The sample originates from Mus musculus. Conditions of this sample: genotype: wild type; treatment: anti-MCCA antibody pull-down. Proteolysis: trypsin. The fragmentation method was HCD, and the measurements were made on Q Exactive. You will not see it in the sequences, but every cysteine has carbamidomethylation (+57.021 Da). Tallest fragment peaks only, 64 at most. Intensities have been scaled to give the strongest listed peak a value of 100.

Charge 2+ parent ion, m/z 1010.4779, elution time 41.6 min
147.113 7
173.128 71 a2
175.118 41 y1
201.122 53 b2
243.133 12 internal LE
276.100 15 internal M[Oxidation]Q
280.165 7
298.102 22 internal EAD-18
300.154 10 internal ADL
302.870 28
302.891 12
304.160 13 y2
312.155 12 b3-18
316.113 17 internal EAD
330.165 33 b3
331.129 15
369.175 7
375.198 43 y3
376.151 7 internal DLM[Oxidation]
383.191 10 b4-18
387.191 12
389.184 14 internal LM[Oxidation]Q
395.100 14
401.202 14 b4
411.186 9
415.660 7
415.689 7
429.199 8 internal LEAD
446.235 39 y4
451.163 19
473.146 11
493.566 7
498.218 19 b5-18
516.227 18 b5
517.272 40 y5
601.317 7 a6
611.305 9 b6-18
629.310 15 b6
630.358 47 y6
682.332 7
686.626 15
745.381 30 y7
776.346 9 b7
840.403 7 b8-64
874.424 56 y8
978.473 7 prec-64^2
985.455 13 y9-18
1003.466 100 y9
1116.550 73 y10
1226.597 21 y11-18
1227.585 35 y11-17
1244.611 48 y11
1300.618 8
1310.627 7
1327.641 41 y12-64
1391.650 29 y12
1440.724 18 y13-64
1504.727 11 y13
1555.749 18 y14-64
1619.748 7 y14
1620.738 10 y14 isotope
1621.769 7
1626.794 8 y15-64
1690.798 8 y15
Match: SLEADLM[Oxidation]QLQ[Deamidated]EDLAAAER 0.99
Elemental formula: C83H138N22O34S
Monoisotopic mass: 2018.9467 Da
Mass error: -2.7 ppm
Source protein: Myosin-11 (Myh11, O08638)
Precursor neutral mass: 2018.941 Da